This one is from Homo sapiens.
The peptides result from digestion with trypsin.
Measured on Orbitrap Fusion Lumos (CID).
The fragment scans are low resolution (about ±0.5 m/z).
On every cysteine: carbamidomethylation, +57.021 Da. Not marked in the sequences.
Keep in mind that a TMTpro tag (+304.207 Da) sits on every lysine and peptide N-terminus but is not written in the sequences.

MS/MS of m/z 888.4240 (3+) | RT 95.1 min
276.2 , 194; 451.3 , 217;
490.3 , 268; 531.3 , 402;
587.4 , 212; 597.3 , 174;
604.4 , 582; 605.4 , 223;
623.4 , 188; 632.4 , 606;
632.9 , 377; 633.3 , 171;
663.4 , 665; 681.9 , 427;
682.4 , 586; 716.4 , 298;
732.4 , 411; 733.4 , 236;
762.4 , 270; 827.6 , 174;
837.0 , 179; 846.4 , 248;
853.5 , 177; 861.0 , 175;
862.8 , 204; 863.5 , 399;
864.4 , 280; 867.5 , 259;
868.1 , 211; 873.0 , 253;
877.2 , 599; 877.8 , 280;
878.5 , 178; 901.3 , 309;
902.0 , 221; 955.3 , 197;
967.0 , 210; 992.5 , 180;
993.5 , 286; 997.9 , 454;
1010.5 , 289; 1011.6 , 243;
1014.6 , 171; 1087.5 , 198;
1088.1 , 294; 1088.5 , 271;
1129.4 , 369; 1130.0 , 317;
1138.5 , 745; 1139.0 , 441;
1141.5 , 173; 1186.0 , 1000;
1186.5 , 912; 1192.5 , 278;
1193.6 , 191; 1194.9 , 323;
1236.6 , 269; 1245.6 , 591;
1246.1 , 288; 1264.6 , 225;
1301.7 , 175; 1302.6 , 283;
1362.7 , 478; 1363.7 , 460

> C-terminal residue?
It is arginine (R).

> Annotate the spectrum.
m/z 276.2: y2 +TR
m/z 490.3: y4 +TL
m/z 604.4: y5 +N
m/z 732.4: y6 +Q
m/z 863.5: y7 +M
m/z 1010.5: y8 +F
m/z 1141.5: y9 +M
m/z 1301.7: y10 +C
m/z 663.4: b4
m/z 1192.5: b9
m/z 632.4: b10^2 +A
m/z 1362.7: b11 +V
m/z 681.9: b11^2
m/z 827.6: b13^2 +CM
m/z 901.3: b14^2 +F
m/z 1087.5: b17^2 +MQN
m/z 1138.5: b18^2 +T
m/z 1194.9: b19^2 +L
m/z 1245.6: b20^2 +T
m/z 587.4: y5-17
m/z 846.4: y7-17
m/z 993.5: y8-17
m/z 623.4: b10-18^2
m/z 605.4: y5 isotope
m/z 733.4: y6 isotope
m/z 864.4: y7 isotope
m/z 1193.6: b9 isotope
m/z 1363.7: b11 isotope

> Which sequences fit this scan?
SLGTPEDGMAVCMFMQNTLTR
Posterior probability: 99%
Alternatives: none close

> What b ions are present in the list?
b4, b9, b10, b11, b13, b14, b17, b18, b19 and b20.

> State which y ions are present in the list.
y2, y4, y5, y6, y7, y8, y9 and y10.

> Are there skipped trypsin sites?
No, none.